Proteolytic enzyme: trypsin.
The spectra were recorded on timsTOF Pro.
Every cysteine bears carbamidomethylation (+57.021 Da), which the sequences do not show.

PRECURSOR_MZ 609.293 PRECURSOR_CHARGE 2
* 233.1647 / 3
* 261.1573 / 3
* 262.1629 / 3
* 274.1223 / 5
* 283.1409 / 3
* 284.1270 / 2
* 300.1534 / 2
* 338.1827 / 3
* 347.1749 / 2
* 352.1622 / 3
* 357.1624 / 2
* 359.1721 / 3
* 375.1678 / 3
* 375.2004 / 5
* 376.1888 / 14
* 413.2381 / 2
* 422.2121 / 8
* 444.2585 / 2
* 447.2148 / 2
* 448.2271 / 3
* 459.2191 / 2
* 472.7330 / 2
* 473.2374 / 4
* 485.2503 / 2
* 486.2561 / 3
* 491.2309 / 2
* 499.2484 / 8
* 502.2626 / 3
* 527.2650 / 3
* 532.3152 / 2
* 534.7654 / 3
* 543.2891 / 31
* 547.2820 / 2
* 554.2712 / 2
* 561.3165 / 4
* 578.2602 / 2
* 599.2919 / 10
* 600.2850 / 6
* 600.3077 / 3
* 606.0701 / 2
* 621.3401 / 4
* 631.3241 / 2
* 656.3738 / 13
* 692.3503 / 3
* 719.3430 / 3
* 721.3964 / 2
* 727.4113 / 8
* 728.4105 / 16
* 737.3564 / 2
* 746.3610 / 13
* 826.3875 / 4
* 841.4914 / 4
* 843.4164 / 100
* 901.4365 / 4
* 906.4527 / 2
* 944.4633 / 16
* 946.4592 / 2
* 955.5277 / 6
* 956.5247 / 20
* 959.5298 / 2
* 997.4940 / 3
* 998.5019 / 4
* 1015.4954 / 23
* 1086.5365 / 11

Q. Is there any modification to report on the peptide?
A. No, none to report.

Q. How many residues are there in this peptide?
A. 10 residues.

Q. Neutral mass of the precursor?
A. 1216.571 Da, from (m/z − 1.00728) × 2.

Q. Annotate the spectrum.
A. 338.18 [y2] | 485.25 [y3] | 599.29 [y4] | 746.36 [y5] | 843.42 [y6] | 422.21 [y6^2] | 944.46 [y7] | 472.73 [y7^2] | 1015.50 [y8] | 1086.54 [y9] | 274.12 [b3] | 375.17 [b4] | 826.39 [y6-NH3] | 997.49 [y8-H2O] | 499.25 [y8-H2O^2] | 534.77 [y9-H2O^2] | 357.16 [b4-H2O] | 347.17 [a4] | 600.29 [prec-H2O^2] | 359.17 [PFN internal]

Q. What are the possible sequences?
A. MAATPFNFYR - secure, 99%

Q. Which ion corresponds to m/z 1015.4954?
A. The identity of the m/z 1015.4954 peak is y8: the last 8 residues (ATPFNFYR), charge 1+.

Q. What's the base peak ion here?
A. The ion at m/z 843.4164 is y6, corresponding to the last 6 residues (PFNFYR), charge 1+.

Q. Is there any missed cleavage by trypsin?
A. None were missed.

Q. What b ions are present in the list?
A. b3 and b4.